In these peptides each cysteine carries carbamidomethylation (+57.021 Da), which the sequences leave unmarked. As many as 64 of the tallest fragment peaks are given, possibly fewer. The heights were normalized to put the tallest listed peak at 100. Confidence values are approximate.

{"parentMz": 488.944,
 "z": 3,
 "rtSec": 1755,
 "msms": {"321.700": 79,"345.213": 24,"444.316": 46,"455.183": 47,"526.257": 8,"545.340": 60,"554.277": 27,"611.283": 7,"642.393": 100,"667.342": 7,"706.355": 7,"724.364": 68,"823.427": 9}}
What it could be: {"STHEVLGVPTVVAR": "90%"}
Formula: C64H109N19O20; Theoretical neutral mass: 1463.8096 Da; Cleavages seen: 5 of 13; Observed mass: 1463.810 Da; Stretches of unproven order: S1-E4, V5-L6, T10-R14
Identified fragments: y5+ (545.340); y6+ (642.393); y6++ (321.700); b4+ (455.183); b6+ (667.342); b7+ (724.364); b8+ (823.427); b7-H2O+ (706.355)

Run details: Species: Arabidopsis thaliana. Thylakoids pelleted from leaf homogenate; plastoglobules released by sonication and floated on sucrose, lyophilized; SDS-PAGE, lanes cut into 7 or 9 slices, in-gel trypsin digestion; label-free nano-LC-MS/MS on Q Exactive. Recorded for this sample: strain: Col-0; time: 2.5 weeks growth; medium: soil, 16 hour photoperiod. The peptides come from proteins digested with trypsin. Instrument | Q Exactive.